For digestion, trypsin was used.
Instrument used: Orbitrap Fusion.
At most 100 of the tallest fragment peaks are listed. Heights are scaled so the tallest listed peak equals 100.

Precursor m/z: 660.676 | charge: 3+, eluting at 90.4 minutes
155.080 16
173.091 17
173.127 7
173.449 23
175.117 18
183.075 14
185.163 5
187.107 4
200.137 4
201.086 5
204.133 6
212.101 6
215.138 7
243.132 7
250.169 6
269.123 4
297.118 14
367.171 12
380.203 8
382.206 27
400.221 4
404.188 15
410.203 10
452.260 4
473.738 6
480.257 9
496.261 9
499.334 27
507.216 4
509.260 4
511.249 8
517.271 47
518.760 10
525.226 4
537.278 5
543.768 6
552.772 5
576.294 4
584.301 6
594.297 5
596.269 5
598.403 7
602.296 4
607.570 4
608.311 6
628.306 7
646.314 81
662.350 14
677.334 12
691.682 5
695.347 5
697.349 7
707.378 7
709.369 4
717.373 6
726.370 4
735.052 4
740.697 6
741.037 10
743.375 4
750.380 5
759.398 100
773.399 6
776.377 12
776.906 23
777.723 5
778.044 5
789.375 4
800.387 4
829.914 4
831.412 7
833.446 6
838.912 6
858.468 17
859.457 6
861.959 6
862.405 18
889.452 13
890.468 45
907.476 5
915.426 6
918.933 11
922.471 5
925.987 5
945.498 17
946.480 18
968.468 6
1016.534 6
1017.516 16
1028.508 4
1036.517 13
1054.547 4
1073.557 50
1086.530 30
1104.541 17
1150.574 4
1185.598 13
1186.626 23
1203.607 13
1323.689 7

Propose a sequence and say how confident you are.
- EAGGITQHIGASVIEINDR	0.99

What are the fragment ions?
173.091 = a2, 175.117 = y1, 183.075 = b2-H2O, 187.107 = int. SV, 201.086 = b2, 215.138 = int. IT, 243.132 = int. IE, 297.118 = b4-H2O, 367.171 = int. TQH, 380.203 = y6^2, 400.221 = int. GITQ, 404.188 = y3, 410.203 = b5-H2O, 473.738 = b10-H2O^2, 480.257 = int. ITQH, 509.260 = b11-H2O^2, 511.249 = b6-H2O, 517.271 = y4, 537.278 = y10^2, 552.772 = b12-H2O^2, 628.306 = y5-H2O, 646.314 = y5, 662.350 = y12^2, 717.373 = y13-H2O^2, 759.398 = y6, 776.906 = y14^2, 833.446 = y15^2, 858.468 = y7, 861.959 = y16^2, 889.452 = b9-H2O, 890.468 = y17^2, 925.987 = y18^2, 945.498 = y8, 946.480 = b10-H2O, 1016.534 = y9, 1017.516 = b11-H2O, 1073.557 = y10, 1104.541 = b12-H2O, 1203.607 = b13-H2O, 1323.689 = y12

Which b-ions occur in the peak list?
b2.